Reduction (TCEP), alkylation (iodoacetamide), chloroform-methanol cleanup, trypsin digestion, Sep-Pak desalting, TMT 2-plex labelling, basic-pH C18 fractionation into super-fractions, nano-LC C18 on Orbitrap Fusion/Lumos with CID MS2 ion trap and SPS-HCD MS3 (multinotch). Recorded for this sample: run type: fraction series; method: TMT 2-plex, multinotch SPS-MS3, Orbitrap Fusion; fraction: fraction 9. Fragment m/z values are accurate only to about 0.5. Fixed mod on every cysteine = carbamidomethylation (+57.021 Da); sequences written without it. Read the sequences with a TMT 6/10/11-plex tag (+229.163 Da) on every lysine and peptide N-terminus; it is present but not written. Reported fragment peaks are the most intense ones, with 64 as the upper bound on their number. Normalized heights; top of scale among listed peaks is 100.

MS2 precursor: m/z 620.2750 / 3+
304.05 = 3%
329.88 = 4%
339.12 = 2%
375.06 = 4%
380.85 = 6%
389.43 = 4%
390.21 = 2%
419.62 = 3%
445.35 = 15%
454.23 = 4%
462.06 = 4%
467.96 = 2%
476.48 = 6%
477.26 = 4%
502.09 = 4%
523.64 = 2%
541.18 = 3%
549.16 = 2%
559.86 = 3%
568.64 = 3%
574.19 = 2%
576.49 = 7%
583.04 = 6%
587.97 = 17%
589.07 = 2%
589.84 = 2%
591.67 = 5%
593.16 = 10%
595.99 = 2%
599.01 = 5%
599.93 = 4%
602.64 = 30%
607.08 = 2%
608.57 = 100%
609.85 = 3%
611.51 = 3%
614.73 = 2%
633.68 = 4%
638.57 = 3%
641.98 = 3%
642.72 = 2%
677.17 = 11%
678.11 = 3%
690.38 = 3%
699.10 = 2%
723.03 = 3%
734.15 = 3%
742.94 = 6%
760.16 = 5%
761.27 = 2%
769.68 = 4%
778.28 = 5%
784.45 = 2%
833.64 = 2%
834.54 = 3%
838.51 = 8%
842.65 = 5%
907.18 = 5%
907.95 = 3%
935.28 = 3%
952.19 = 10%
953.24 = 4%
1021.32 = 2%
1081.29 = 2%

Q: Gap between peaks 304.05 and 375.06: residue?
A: Here the gap is 71.01, a match for alanine (A) with its residue mass of 71.04.

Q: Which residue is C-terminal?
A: R (arginine).

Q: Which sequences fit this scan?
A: AM[Oxidation]TQTENDM[Oxidation]NSAER - confident, 99%

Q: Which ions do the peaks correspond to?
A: 677.17 (b4), 952.19 (y8), 907.18 (b6), 591.67 (y10^2), 375.06 (y3), 953.24 (y8 M+1), 462.06 (y4), 541.18 (y9^2), 678.11 (b4 M+1), 304.05 (y2), 419.62 (y7^2), 1081.29 (y9), 549.16 (b3), 1021.32 (b7)

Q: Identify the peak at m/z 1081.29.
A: m/z 1081.29 is identified as y9, representing the last 9 residues (ENDMNSAER), charge 1+.

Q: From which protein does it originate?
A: Oligomycin resistance ATP-dependent permease YOR1 (YOR1, P53049), residues 1169 to 1182.

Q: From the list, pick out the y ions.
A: y2, y3, y4, y7, y8, y9 and y10.

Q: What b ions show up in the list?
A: b3, b4, b6 and b7.